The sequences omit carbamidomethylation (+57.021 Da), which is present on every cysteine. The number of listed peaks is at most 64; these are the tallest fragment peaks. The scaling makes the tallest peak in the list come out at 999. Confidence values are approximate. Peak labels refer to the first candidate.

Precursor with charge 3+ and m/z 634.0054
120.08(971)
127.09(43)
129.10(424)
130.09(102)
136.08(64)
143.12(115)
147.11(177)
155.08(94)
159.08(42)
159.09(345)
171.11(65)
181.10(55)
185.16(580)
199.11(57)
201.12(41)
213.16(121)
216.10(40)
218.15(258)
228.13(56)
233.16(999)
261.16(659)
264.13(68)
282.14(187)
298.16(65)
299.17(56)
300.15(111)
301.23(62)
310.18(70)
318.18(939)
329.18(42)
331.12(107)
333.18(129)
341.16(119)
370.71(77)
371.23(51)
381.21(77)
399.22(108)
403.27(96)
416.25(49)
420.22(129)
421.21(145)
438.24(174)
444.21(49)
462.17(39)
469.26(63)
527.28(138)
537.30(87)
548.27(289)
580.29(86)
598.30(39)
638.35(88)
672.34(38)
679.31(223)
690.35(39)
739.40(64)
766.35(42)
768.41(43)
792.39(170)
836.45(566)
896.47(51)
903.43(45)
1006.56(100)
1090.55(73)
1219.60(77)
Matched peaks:
m/z 147.11: y1 +K
m/z 218.15: y2 +A
m/z 333.18: y3 +D
m/z 548.27: y5 +SQ
m/z 679.31: y6 +M
m/z 792.39: y7 +L
m/z 1090.55: y10 +GLQ
m/z 1219.60: y11 +E
m/z 213.16: b2 +VI
m/z 129.10: y1-H2O
m/z 130.09: y1-NH3
m/z 201.12: y2-NH3
m/z 444.21: y4-NH3
m/z 903.43: y8-NH3
m/z 185.16: a2
m/z 282.14: int. EGL-H2O
m/z 299.17: int. GLQ
m/z 300.15: int. EGL
m/z 331.12: int. SQD
m/z 341.16: int. PGW
m/z 462.17: int. MSQD
m/z 469.26: int. PGWK
m/z 598.30: int. PGWKE
m/z 159.09: immonium W
Match: VIPGWKEGLQLMSQDAK (prob. 99%)
Elemental formula: C85H138N22O25S
Precursor error: +1.0 ppm
Intensity explained: 36%
Bond coverage: 9 of 16
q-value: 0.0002
Source protein: Peptidyl-prolyl cis-trans isomerase (TDE_2287, Q73KD1)
Protein positions: 190-206
Organism: Treponema denticola
Precursor neutral mass: 1898.994 Da

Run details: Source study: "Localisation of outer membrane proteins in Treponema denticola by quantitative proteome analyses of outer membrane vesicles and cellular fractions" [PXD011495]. Source species: Treponema denticola ATCC 35405. Sample details: strain: ATCC 35405. Cleavage enzyme: trypsin. The instrument used was Q Exactive.